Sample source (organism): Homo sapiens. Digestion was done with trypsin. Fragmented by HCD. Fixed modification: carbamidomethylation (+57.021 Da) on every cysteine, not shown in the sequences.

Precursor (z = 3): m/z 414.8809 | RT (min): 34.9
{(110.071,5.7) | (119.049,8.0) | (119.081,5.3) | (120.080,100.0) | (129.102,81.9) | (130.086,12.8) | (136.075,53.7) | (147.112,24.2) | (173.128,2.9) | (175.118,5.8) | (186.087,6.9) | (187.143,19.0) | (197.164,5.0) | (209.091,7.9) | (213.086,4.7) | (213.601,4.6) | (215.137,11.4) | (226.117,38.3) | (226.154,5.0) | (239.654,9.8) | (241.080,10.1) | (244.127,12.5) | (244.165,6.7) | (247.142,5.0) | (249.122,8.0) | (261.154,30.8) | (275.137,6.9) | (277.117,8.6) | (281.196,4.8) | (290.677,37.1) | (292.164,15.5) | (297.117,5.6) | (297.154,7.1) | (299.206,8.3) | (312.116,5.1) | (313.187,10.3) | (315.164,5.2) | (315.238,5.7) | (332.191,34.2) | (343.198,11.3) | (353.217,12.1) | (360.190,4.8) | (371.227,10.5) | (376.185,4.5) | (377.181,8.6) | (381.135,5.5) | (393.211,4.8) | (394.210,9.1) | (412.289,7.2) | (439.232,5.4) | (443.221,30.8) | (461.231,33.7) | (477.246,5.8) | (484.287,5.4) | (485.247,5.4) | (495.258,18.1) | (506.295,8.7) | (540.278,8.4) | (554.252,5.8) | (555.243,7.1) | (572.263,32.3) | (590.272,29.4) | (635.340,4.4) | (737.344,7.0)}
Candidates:
1) YKTLFEEANK (99%)
Mods: none
Chemical formula: C57H87N13O18
Precursor error: -6.7 ppm
Share of listed intensity explained: 63%
Bond coverage: 8 of 9
Organism: Homo sapiens
Neutral mass: 1241.621 Da
Order taken from the database: Y1-K2
Peak assignments: 120.08 Imm-F | 129.10 y1-H2O | 130.09 y1-NH3 | 136.08 Imm-Y | 147.11 y1 | 186.09 AN internal | 187.14 TL-CO internal | 215.14 TL internal | 244.13 y2-NH3 | 249.12 FE-CO internal | 261.15 y2 | 275.14 b2-NH3 | 277.12 FE internal | 292.16 b2 | 315.16 y3-NH3 | 332.19 y3 | 376.19 b3-NH3 | 393.21 b3 | 443.22 y4-H2O | 461.23 y4 | 506.30 b4 | 572.26 y5-H2O | 590.27 y5 | 737.34 y6